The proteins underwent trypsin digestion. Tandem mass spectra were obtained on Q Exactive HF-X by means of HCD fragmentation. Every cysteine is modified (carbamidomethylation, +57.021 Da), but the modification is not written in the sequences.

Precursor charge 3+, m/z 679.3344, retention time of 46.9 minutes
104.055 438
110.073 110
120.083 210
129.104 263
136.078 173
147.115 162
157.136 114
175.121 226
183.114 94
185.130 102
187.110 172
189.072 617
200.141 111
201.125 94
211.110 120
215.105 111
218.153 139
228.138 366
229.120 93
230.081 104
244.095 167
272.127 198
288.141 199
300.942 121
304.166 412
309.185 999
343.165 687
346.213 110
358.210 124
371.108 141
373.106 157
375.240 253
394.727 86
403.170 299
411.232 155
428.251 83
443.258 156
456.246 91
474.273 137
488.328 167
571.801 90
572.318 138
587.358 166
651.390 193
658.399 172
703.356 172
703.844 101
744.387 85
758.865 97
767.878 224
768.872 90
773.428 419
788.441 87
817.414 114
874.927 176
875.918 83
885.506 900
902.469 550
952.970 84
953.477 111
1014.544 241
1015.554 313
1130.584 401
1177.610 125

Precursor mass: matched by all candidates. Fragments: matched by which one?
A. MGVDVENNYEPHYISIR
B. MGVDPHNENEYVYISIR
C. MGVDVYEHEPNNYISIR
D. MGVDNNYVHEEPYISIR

Option A: MGVDVENNYEPHYISIR. Compare the matched b and y ions: 17 for A, 11 for B, 11 for C and 11 for D.

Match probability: 99%
Labelled peaks: 175.121: y1, 375.240: y3, 488.328: y4, 651.390: y5, 394.727: y6²⁺, 885.506: y7, 443.258: y7²⁺, 1014.544: y8, 1177.610: y9, 703.356: y11²⁺, 767.878: y12²⁺, 817.414: y13²⁺, 874.927: y14²⁺, 952.970: y16²⁺, 189.072: b2, 288.141: b3, 403.170: b4, 358.210: y3-NH3, 758.865: y12-H2O²⁺, 272.127: internal GVD, 104.055: Imm-M, 110.073: Imm-H, 136.078: Imm-Y, 953.477: y16²⁺+i
Further peaks fit a co-eluting peptide: LNDLEDALQQAK/2 at m/z 679.36, with 147.115: y1, 218.153: y2, 228.138: b2, 343.165: b3, 346.213: y3, 474.273: y4, 587.358: y5, 658.399: y6, 773.428: y7, 902.469: y8, 1015.554: y9, 1130.584: y10